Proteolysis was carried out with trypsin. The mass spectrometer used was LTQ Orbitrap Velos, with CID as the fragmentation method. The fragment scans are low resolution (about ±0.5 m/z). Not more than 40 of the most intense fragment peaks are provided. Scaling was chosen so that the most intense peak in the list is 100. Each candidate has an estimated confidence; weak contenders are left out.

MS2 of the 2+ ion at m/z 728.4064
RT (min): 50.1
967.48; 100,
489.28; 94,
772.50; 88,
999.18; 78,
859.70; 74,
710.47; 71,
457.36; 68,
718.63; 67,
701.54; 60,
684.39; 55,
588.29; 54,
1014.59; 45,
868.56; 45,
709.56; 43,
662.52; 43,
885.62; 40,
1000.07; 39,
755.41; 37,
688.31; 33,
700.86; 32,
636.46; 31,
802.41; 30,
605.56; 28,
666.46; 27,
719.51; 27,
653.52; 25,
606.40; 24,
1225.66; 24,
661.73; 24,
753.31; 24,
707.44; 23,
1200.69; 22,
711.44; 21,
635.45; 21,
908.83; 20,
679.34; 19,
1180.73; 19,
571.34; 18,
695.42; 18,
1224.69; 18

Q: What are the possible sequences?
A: ALAGEEIAIVNVEK
Estimated confidence: 99%

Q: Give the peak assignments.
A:
b10 967.48
y4 489.28
y7 772.50
y6 701.54
b7 684.39
y5 588.29
y9 1014.59
b9 868.56
y8 885.62
b8 755.41
y12++ 636.46
b7-H2O 666.46
y11 1200.69
b12 1180.73
b6 571.34

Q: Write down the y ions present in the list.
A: y4, y5, y6, y7, y8, y9, y11 and y12.

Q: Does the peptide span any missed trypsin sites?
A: None.

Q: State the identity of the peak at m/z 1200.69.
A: Peak at m/z 1200.69, assigned y11: the last 11 residues (GEEIAIVNVEK), charge 1+.

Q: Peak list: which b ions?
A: b6, b7, b8, b9, b10 and b12.